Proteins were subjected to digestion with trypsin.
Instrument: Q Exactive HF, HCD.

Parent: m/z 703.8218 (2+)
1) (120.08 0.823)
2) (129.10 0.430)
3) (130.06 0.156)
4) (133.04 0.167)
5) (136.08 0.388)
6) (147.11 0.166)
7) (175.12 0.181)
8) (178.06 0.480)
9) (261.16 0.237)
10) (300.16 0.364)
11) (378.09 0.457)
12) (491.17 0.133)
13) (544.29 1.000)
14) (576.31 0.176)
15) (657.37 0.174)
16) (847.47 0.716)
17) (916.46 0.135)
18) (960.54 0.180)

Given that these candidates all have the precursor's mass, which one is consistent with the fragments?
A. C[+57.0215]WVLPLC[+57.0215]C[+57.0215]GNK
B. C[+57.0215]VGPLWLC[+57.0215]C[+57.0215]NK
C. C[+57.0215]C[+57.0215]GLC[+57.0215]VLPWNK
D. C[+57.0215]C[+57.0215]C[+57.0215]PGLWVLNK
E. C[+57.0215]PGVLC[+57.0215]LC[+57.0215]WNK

The answer is C. The matched b and y ions number 2 for A, 2 for B, 6 for C, 2 for D and 2 for E.

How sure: secure, 99%
Peak assignments:
y1-H2O 129.10
a1 133.04
y1 147.11
y2 261.16
b3 378.09
b4 491.17
y4 544.29
y5 657.37